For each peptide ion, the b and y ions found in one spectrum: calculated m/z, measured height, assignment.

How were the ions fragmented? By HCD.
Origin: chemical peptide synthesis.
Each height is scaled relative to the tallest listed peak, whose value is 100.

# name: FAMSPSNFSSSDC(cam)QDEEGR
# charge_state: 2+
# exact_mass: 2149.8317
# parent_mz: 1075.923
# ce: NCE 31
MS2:
175.119 = 42 "y1+"
219.113 = 64 "b2+"
232.140 = 14 "y2+"
350.153 = 75 "b3+"
361.183 = 10 "y3+"
437.185 = 33 "b4+"
490.226 = 32 "y4+"
605.253 = 39 "y5+"
733.311 = 29 "y6+"
735.313 = 7 "b7+"
765.792 = 10 "y13++"
809.308 = 5 "y14++"
857.834 = 100 "y15++"
882.381 = 8 "b8+"
893.342 = 37 "y7+"
901.350 = 5 "y16++"
1002.389 = 3 "y18++"
1008.369 = 21 "y8+"
1095.401 = 40 "y9+"
1182.433 = 35 "y10+"
1269.465 = 88 "y11+"
1416.533 = 62 "y12+"
1418.535 = 12 "b13+"
1617.608 = 3 "y14+"
1714.661 = 25 "y15+"
1801.693 = 4 "y16+"

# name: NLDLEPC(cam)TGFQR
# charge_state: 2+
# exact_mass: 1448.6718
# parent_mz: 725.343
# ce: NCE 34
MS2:
175.119 = 9 "y1+"
228.134 = 35 "b2+"
303.178 = 1 "y2+"
343.161 = 20 "b3+"
433.203 = 5 "y7++"
450.246 = 1 "y3+"
456.245 = 4 "b4+"
507.267 = 4 "y4+"
585.288 = 2 "b5+"
608.315 = 4 "y5+"
768.346 = 3 "y6+"
865.398 = 100 "y7+"
994.441 = 21 "y8+"
1107.525 = 16 "y9+"
1222.552 = 24 "y10+"

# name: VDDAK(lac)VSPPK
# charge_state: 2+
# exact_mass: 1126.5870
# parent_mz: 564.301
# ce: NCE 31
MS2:
147.113 = 81 "y1+"
215.103 = 46 "b2+"
244.166 = 19 "y2+"
330.130 = 32 "b3+"
341.218 = 100 "y3+"
394.195 = 8 "b7++"
401.167 = 20 "b4+"
428.250 = 65 "y4+"
457.253 = 4 "y8++"
527.319 = 23 "y5+"
601.283 = 11 "b5+"
727.435 = 28 "y6+"
798.472 = 22 "y7+"
913.499 = 43 "y8+"
1028.526 = 37 "y9+"

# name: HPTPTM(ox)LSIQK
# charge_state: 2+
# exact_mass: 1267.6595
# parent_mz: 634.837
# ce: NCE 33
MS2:
147.113 = 16 "y1+"
235.119 = 100 "b2+"
275.171 = 12 "y2+"
336.167 = 6 "b3+"
341.155 = 2 "b6++"
388.255 = 6 "y3+"
397.697 = 2 "b7++"
441.213 = 6 "b8++"
467.257 = 24 "y8++"
475.287 = 10 "y4+"
517.781 = 4 "y9++"
534.267 = 2 "b5+"
566.308 = 9 "y10++"
588.372 = 4 "y5+"
681.302 = 8 "b6+"
735.407 = 3 "y6+"
794.387 = 5 "b7+"
836.455 = 5 "y7+"
881.419 = 12 "b8+"
933.507 = 41 "y8+"
994.503 = 10 "b9+"
1034.555 = 15 "y9+"
1122.561 = 4 "b10+"
1131.608 = 20 "y10+"

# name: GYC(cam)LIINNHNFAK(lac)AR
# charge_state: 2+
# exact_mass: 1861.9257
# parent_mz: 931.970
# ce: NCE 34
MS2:
175.119 = 39 "y1+"
221.092 = 11 "b2+"
246.156 = 29 "y2+"
381.123 = 3 "b3+"
446.272 = 11 "y3+"
517.309 = 15 "y4+"
572.286 = 7 "y9++"
628.828 = 10 "y10++"
664.378 = 16 "y5+"
778.421 = 34 "y6+"
915.480 = 30 "y7+"
1029.522 = 36 "y8+"
1143.565 = 84 "y9+"
1256.649 = 100 "y10+"
1369.734 = 40 "y11+"
1482.818 = 12 "y12+"

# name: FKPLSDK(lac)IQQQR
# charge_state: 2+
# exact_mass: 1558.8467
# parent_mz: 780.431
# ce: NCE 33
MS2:
175.119 = 12 "y1+"
276.171 = 13 "b2+"
303.178 = 6 "y2+"
431.236 = 8 "y3+"
436.751 = 1 "y6++"
559.295 = 16 "y4+"
594.323 = 1 "y9++"
642.849 = 44 "y10++"
672.379 = 13 "y5+"
706.896 = 8 "y11++"
872.495 = 23 "y6+"
987.522 = 16 "y7+"
1074.554 = 58 "y8+"
1187.638 = 15 "y9+"
1284.691 = 100 "y10+"

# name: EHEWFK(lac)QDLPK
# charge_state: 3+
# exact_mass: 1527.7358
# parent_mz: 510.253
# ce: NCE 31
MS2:
147.113 = 30 "y1+"
244.166 = 100 "y2+"
267.109 = 32 "b2+"
300.671 = 4 "y5++"
357.250 = 17 "y3+"
396.151 = 50 "b3+"
400.729 = 6 "y6++"
465.211 = 4 "b6++"
472.277 = 29 "y4+"
474.263 = 6 "y7++"
567.303 = 1 "y8++"
582.231 = 23 "b4+"
586.754 = 1 "b8++"
600.335 = 48 "y5+"
729.299 = 35 "b5+"
800.451 = 28 "y6+"
929.415 = 6 "b6+"
947.520 = 1 "y7+"
1172.501 = 4 "b8+"

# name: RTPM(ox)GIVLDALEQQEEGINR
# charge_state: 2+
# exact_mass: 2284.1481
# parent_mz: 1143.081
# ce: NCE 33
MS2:
175.119 = 50 "y1+"
258.156 = 8 "b2+"
289.162 = 9 "y2+"
459.267 = 29 "y4+"
588.310 = 12 "y5+"
973.470 = 23 "y8+"
999.529 = 32 "b9+"
1286.634 = 100 "y11+"
1401.661 = 15 "y12+"
1514.745 = 19 "y13+"
1697.853 = 8 "b15+"
1997.001 = 10 "b18+"

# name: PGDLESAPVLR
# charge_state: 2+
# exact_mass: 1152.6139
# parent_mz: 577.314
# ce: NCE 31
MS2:
155.081 = 24 "b2+"
175.119 = 54 "y1+"
270.108 = 100 "b3+"
278.184 = 1 "y5++"
288.203 = 5 "y2+"
383.193 = 24 "b4+"
387.271 = 1 "y3+"
484.324 = 32 "y4+"
500.277 = 1 "y9++"
512.235 = 16 "b5+"
528.788 = 1 "y10++"
555.361 = 15 "y5+"
599.267 = 2 "b6+"
642.393 = 79 "y6+"
670.304 = 5 "b7+"
767.357 = 1 "b8+"
771.436 = 62 "y7+"
866.425 = 2 "b9+"
884.520 = 22 "y8+"
999.547 = 29 "y9+"
1056.568 = 42 "y10+"

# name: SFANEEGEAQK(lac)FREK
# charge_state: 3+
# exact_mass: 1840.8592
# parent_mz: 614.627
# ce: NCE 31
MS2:
147.113 = 100 "y1+"
235.108 = 37 "b2+"
276.155 = 61 "y2+"
306.145 = 4 "b3+"
432.257 = 11 "y3+"
489.772 = 5 "y7++"
549.230 = 4 "b5+"
554.293 = 7 "y8++"
579.325 = 6 "y4+"
582.804 = 12 "y9++"
647.325 = 5 "y10++"
711.847 = 5 "y11++"
735.294 = 1 "b7+"
768.868 = 12 "y12++"
804.387 = 45 "y13++"
864.337 = 2 "b8+"
907.500 = 10 "y6+"
978.537 = 9 "y7+"
1107.579 = 3 "y8+"
1164.601 = 7 "y9+"
1293.643 = 3 "y10+"
1422.686 = 1 "y11+"

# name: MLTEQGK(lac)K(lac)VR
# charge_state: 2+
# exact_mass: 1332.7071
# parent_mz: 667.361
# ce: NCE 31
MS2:
175.119 = 47 "y1+"
245.132 = 58 "b2+"
274.187 = 19 "y2+"
346.180 = 20 "b3+"
366.224 = 2 "y5++"
430.253 = 15 "y6++"
474.303 = 30 "y3+"
475.222 = 6 "b4+"
494.775 = 2 "y7++"
530.771 = 2 "b8++"
545.299 = 7 "y8++"
674.420 = 16 "y4+"
731.441 = 90 "y5+"
859.500 = 82 "y6+"
860.418 = 1 "b7+"
988.542 = 52 "y7+"
1089.590 = 100 "y8+"
1202.674 = 9 "y9+"

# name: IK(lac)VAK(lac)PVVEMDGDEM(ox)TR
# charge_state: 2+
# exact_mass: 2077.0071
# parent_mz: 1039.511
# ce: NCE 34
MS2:
175.119 = 19 "y1+"
276.167 = 7 "y2+"
314.207 = 100 "b2+"
413.276 = 46 "b3+"
484.313 = 16 "b4+"
552.245 = 7 "y4+"
684.429 = 3 "b5+"
724.293 = 18 "y6+"
839.320 = 4 "y7+"
970.360 = 6 "y8+"
1099.403 = 4 "y9+"
1198.471 = 3 "y10+"
1394.593 = 31 "y12+"
1594.709 = 3 "y13+"
1665.746 = 4 "y14+"
1764.814 = 4 "y15+"